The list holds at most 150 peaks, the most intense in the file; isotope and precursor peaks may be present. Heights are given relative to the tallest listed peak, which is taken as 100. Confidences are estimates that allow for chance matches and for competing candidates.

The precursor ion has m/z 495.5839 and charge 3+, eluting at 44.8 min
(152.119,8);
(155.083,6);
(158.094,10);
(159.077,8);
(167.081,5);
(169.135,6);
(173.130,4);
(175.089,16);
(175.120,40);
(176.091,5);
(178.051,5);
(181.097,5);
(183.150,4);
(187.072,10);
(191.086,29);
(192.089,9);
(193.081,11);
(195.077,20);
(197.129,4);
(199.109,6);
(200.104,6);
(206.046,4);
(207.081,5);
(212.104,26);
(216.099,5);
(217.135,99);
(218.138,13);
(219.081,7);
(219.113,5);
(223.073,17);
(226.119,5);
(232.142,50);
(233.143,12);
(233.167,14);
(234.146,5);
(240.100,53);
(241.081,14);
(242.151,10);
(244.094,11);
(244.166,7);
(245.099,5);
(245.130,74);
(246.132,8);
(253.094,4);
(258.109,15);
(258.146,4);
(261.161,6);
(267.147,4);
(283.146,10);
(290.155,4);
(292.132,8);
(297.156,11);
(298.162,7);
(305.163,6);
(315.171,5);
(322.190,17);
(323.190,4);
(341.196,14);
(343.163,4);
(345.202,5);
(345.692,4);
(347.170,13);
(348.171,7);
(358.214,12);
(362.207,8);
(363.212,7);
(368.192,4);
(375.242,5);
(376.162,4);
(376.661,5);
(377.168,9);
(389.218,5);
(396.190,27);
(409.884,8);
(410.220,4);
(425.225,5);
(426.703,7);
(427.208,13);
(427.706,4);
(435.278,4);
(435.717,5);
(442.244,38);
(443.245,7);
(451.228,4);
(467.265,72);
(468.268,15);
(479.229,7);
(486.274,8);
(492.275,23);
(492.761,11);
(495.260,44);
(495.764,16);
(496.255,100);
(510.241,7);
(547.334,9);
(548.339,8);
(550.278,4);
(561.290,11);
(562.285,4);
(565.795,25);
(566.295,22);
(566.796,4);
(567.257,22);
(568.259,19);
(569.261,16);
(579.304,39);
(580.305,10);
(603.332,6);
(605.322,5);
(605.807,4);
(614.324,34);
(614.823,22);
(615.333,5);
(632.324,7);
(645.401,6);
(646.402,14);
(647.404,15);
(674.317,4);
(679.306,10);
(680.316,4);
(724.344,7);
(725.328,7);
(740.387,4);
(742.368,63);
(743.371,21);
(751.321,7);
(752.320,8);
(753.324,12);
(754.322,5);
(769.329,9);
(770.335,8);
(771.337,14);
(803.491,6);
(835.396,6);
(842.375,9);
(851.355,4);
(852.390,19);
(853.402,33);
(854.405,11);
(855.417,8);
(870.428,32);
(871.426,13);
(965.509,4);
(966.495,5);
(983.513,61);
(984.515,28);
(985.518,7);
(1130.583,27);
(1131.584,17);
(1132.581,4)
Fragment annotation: b2-H2O = 240.100, b2-NH3 = 241.081, b2 = 258.109, y4++ = 290.155, y2 = 341.196, internal PFL = 358.214, internal FLQ = 389.218, y9+++ = 409.884, y9+++ M+1 = 410.220, y6-NH3++ = 427.208, y6-NH3++ M+1 = 427.706, y6++ = 435.717, y3 = 442.244, y3 M+1 = 443.245, internal QPFL = 486.274, y4-H2O = 561.290, y8++ = 565.795, y8++ M+1 = 566.295, y8++ M+2 = 566.796, y4 = 579.304, y4 M+1 = 580.305, y9-H2O++ = 605.322, y9-NH3++ = 605.807, y9++ = 614.324, y9++ M+1 = 614.823, y5 = 742.368, y5 M+1 = 743.371, y6-NH3 = 853.402, y6-NH3 M+1 = 854.405, y6 = 870.428, y6 M+1 = 871.426, y7-H2O = 965.509, y7-NH3 = 966.495, y7 = 983.513, y7 M+1 = 984.515, y7 M+2 = 985.518, y8 = 1130.583, y8 M+1 = 1131.584, y8 M+2 = 1132.581
Plausible peptides: {"EQPFLQYHTH[Carbamidomethyl]K": 0.65, "EQPFLQYHTHK[Carbamidomethyl]": 0.10}
The fragments leave the site open.

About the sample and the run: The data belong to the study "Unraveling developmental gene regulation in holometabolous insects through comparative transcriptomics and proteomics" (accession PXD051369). Organism: Bombyx mori. Sample details: material: whole animal; time: egg, freshly laid (white); stage: egg. Digestion of the proteins employed trypsin. Fragmentation was carried out by HCD, with Orbitrap Exploris 480 as the instrument.